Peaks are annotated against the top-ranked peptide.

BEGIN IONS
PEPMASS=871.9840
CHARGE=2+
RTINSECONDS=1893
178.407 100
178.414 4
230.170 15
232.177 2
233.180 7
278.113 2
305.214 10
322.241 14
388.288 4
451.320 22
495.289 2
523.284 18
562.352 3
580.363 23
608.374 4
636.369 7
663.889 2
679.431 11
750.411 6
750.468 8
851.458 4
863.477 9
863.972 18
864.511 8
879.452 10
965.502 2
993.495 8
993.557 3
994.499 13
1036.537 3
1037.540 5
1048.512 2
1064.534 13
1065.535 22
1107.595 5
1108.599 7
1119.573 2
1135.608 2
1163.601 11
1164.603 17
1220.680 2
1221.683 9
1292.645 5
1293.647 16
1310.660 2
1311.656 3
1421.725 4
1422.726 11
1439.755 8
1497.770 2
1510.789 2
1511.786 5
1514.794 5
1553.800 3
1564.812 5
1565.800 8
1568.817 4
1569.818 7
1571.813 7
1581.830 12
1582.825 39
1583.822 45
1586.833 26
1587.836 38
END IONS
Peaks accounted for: cleaved tag (305.214) | y1 (451.320) | a1 (495.289) | b1 (523.284) | y2-H2O (562.352) | y2 (580.363) | a2 (608.374) | b2 (636.369) | y3 (679.431) | b3 (750.411) | y4 (750.468) | a4 (851.458) | prec-NH3++ (863.477) | prec-NH3++ 13C (863.972) | y5 (864.511) | b4 (879.452) | a5 (965.502) | b5 (993.495) | y6 (993.557) | a6 (1036.537) | b6 (1064.534) | y7 (1107.595) | a7 (1135.608) | b7 (1163.601) | y8 (1220.680) | b8 (1292.645)
Sequence: [TMTpro]-W[Dioxidation]LNENAVEK[TMTpro] (prob. 0.90)
Molecular formula: C65[13C]14H125N15[15N]4O24; Monoisotopic mass: 1741.9496 Da; Precursor mass error: +2.2 ppm; Protein: Adenosylhomocysteinase (AHCY, P23526); Organism: Homo sapiens; Neutral mass: 1741.953 Da; Residues whose order the peaks leave open: none

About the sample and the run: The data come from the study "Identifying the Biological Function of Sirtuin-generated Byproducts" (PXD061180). The material is from Homo sapiens. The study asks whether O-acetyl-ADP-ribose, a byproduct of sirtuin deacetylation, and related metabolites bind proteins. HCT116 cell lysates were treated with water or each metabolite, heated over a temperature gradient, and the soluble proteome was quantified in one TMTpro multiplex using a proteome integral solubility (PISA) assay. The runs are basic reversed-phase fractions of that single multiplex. Digestion enzyme: trypsin. Instrument: Orbitrap Fusion Lumos, HCD.